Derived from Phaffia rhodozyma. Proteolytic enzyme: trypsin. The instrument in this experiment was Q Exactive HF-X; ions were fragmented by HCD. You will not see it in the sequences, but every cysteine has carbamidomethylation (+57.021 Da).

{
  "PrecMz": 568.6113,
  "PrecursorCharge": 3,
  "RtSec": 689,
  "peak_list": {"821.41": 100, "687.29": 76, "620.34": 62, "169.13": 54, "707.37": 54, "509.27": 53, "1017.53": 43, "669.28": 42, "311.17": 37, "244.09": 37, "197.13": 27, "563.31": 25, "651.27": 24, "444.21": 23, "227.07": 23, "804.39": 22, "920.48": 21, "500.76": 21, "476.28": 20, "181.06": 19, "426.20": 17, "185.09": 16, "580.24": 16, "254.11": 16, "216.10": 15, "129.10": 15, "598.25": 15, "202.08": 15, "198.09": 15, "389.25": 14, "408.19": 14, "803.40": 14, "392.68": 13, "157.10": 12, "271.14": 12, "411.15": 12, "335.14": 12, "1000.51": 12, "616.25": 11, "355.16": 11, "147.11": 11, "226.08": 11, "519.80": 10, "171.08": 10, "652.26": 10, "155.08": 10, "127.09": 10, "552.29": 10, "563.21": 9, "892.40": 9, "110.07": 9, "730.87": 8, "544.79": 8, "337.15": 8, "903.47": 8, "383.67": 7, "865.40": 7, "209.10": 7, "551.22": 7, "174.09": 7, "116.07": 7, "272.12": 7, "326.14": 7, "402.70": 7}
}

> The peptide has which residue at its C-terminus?
Lysine [K].

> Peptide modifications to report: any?
Yes, list a diglycine remnant of ubiquitin on K15.

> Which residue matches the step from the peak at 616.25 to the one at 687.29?
The difference is 71.04, which corresponds to alanine (A), residue mass 71.04.

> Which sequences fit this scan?
1) QDPSSTAPVNSGSSK(+114.04)K: 99%

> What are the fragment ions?
y1 147.11
y2 389.25
y3 476.28
y4 563.31
y5 620.34
y6 707.37
y7 821.41
y8 920.48
y9 1017.53
y9++ 509.27
y10++ 544.79
y14++ 730.87
b2 244.09
b6 616.25
b7 687.29
y1-H2O 129.10
y7-H2O 803.40
y7-NH3 804.39
y9-NH3 1000.51
y9-NH3++ 500.76
b2-H2O 226.08
b2-NH3 227.07
b4-NH3 411.15
b6-H2O 598.25
b7-H2O 669.28
b9-H2O 865.40
a2 216.10
int(PS-CO) 157.10
int(PV-CO) 169.13
int(NS-CO) 174.09
int(PS) 185.09
int(PV) 197.13
int(NS) 202.08
int(PSS-H2O) 254.11
int(PSS) 272.12
int(PVN) 311.17
int(PSSTA) 444.21

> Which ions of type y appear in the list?
y1, y2, y3, y4, y5, y6, y7, y8, y9, y10 and y14.

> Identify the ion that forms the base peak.
The ion y7 gives the peak at m/z 821.41; it corresponds to the last 7 residues (NSGSSKK), charge 1+.

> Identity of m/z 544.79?
Assignment for m/z 544.79: y10++, i.e. the last 10 residues (APVNSGSSKK), charge 2+.